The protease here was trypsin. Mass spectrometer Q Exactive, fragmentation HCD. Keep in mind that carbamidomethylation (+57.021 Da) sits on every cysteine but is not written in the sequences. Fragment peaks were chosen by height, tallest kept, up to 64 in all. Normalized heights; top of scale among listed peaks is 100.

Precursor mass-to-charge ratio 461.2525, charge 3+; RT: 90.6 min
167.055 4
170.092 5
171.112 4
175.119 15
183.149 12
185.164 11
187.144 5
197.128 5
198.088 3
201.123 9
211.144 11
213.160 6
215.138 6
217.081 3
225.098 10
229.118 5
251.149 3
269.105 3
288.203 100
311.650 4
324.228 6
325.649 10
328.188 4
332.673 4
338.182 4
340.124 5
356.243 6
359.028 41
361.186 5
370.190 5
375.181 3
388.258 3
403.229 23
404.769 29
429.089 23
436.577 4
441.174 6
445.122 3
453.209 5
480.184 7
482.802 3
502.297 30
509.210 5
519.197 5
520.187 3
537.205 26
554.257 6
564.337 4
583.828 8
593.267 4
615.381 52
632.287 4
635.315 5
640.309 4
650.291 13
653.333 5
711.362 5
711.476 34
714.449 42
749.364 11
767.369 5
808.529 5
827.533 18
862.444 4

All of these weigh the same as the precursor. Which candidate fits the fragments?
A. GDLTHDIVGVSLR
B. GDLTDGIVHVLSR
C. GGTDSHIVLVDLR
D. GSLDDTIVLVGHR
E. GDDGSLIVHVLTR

Candidate C.

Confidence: firm, 99%
What each peak is:
* 175.119 = y1
* 288.203 = y2
* 403.229 = y3
* 502.297 = y4
* 615.381 = y5
* 714.449 = y6
* 827.533 = y7
* 482.802 = y8^2+
* 583.828 = y10^2+
* 767.369 = b8
* 198.088 = b3-18
* 537.205 = b6-18
* 269.105 = b6-18^2+
* 650.291 = b7-18
* 325.649 = b7-18^2+
* 749.364 = b8-18
* 375.181 = b8-18^2+
* 862.444 = b9-18
* 185.164 = internal IV-28
* 201.123 = internal DL-28
* 213.160 = internal IV
* 217.081 = internal TD
* 225.098 = internal SH
* 229.118 = internal DL
* 251.149 = internal HI
* 328.188 = internal LVD
* 338.182 = internal SHI
* 340.124 = internal DSH
* 441.174 = internal TDSH
* 453.209 = internal DSHI